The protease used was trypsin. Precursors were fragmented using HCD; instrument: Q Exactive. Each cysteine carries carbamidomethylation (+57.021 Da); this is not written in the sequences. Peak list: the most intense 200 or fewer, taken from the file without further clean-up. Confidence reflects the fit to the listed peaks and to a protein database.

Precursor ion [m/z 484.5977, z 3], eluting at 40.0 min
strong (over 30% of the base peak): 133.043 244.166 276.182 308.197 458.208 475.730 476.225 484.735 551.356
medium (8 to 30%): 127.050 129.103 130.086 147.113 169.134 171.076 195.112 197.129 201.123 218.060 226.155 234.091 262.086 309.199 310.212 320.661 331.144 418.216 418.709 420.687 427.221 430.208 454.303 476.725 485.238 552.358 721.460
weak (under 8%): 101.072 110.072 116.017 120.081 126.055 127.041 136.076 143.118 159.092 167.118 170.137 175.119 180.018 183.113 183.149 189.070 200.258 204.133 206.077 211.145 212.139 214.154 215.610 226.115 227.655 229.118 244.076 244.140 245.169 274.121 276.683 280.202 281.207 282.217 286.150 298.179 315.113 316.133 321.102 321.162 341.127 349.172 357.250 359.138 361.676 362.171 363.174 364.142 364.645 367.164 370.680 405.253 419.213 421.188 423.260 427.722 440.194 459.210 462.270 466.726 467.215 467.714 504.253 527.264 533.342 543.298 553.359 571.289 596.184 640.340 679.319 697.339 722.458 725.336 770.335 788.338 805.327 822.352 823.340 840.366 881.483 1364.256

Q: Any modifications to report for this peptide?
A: No, none to report.

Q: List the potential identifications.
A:
1) CTPVICGLPPIPK | confident, 99%

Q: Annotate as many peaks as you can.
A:
  551.36 y(5)
  244.17 y(2)
  308.20 internal-LPP
  458.21 b(4)
  133.04 a(1)
  276.18 y(5)²⁺
  552.36 y(5)+i
  262.09 b(2)
  129.10 y(1)-H2O
  147.11 y(1)
  454.30 y(4)
  226.16 y(2)-H2O
  234.09 a(2)
  310.21 internal-PVI
  721.46 y(7)
  130.09 y(1)-NH3
  309.20 internal-LPP+i
  331.14 a(3)
  571.29 b(5)
  459.21 b(4)+i
  359.14 b(3)
  440.19 b(4)-H2O
  341.13 b(3)-H2O
  722.46 y(7)+i
  553.36 y(5)+2i
  276.68 y(5)²⁺+i
  245.17 y(2)+i
  405.25 internal-PPIP
  543.30 a(5)
  788.34 b(7)
  244.08 b(2)-H2O
  357.25 y(3)
  227.66 y(4)²⁺
  770.34 b(7)-H2O
  298.18 internal-TPV
  527.26 internal-PVICG

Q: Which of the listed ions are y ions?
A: y1, y2, y3, y4, y5 and y7.